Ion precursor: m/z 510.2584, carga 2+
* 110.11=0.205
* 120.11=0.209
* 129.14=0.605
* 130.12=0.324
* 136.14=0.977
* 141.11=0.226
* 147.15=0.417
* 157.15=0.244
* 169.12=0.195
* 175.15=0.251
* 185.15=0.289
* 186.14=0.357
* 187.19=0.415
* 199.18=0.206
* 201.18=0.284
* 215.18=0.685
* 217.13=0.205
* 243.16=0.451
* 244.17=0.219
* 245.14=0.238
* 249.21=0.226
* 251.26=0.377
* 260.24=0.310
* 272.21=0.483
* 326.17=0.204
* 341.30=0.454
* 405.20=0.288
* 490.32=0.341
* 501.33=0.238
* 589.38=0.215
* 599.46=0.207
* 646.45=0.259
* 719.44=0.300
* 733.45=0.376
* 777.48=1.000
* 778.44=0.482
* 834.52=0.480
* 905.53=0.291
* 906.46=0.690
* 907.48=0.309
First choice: LEC[Carbamidomethyl]DELLK (99%)
Modified residues: carbamidomethylation on C3; Elemental formula: C43H74N10O16S; Explained intensity: 37%; Protein match: Carbamoyltransferase (Nmar_0127, A9A1Q6); Position in protein: 390-397; Taxon: Nitrosopumilus maritimus; Stretches of unproven order: C3-L6
Fragment matches: y6 (777.48) | y7 (906.46) | a2 (215.18) | y1-H2O (129.14) | y6 M+1 (778.44) | b2 (243.16) | y1 (147.15) | y2 (260.24) | y7 M+1 (907.48) | precursor-H2O++ (501.33) | y5-H2O (599.46)

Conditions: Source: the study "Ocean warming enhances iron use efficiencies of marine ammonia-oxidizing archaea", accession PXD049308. Biological source: Nitrosopumilus maritimus SCM1. Sample details: strain: SCM1; material: whole cells; medium: trace metal clean medium with 1 mM ammonia. The digestion used trypsin. Instrument: Orbitrap Fusion. Fragments were measured at unit resolution, so match them within 0.5 m/z.